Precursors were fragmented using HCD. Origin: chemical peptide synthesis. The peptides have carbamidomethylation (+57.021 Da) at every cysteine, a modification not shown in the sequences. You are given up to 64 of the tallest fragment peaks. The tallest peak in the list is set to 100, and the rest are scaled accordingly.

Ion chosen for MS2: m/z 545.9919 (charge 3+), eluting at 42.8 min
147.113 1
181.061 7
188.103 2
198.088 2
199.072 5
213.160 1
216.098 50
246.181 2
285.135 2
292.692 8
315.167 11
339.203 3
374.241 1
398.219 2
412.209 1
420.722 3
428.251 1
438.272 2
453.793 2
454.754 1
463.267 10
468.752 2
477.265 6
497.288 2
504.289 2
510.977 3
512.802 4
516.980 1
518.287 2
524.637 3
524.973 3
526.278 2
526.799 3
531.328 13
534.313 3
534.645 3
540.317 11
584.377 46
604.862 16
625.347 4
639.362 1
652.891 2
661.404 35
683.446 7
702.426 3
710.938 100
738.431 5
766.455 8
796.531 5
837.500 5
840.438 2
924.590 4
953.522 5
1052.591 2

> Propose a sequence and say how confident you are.
SQVLFHQLVPLQVK (confidence 99%)

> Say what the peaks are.
  147.11 y1
  188.10 a2
  198.09 b2-H2O
  199.07 b2-NH3
  213.16 internal VL
  216.10 b2
  246.18 y2
  285.14 internal FH
  292.69 y5(2+)
  315.17 b3
  339.20 internal PLQ
  374.24 y3
  398.22 internal LFH
  412.21 b7-NH3(2+)
  420.72 b7(2+)
  428.25 b4
  438.27 internal QLVP
  468.75 b8-NH3(2+)
  477.27 b8(2+)
  497.29 internal VLFH
  516.98 y13(3+)
  518.29 b9-NH3(2+)
  526.28 internal LFHQ
  526.80 b9(2+)
  531.33 y9(2+)
  540.32 precursor-NH3(3+)
  584.38 y5
  604.86 y10(2+)
  652.89 y11-NH3(2+)
  661.40 y11(2+)
  683.45 y6
  702.43 y12-NH3(2+)
  710.94 y12(2+)
  766.46 y13-NH3(2+)
  796.53 y7
  840.44 b7
  924.59 y8
  953.52 b8
  1052.59 b9